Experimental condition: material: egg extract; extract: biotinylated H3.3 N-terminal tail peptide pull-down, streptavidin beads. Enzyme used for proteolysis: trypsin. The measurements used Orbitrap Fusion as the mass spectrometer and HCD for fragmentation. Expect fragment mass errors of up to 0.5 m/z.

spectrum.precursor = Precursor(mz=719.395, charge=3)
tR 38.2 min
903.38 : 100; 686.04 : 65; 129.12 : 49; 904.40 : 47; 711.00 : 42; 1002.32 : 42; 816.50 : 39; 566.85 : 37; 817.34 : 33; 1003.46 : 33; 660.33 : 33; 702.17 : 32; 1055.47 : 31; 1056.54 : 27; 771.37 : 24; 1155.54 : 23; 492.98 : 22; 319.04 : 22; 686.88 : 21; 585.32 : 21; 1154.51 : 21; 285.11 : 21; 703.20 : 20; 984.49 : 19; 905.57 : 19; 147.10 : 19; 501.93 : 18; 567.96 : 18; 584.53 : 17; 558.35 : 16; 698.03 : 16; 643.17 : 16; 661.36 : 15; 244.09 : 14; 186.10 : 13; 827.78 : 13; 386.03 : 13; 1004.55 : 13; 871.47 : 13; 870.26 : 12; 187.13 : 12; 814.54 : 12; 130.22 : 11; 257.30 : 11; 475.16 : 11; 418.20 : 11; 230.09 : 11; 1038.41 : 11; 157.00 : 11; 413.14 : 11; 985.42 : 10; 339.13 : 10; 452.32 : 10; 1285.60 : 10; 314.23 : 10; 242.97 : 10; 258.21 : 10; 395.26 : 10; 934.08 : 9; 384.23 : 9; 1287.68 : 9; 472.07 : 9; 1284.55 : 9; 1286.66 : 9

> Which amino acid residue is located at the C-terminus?
It is lysine (K).

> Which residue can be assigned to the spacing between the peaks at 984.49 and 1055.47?
The gap is 70.98, which matches alanine (A), residue mass 71.04.

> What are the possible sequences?
TKEQANVVGGAVVSGVNQVATK [secure]

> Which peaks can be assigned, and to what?
129.12 → y1-H2O
147.10 → y1
230.09 → b2
244.09 → b4++
319.04 → y3
386.03 → b7++
418.20 → y4
452.32 → y9++
501.93 → y10++
558.35 → b5
660.33 → y6
661.36 → y6 isotope
686.04 → y21+++
771.37 → b7
816.50 → y8
870.26 → b8 or b18++
903.38 → y9
904.40 → y9 isotope
984.49 → b10
1002.32 → y10
1003.46 → y10 isotope
1055.47 → b11
1154.51 → b12
1155.54 → y12-NH3

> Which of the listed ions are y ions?
y1, y3, y4, y6, y8, y9, y10 and y21.

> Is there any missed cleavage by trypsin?
The peptide has 1, after K2.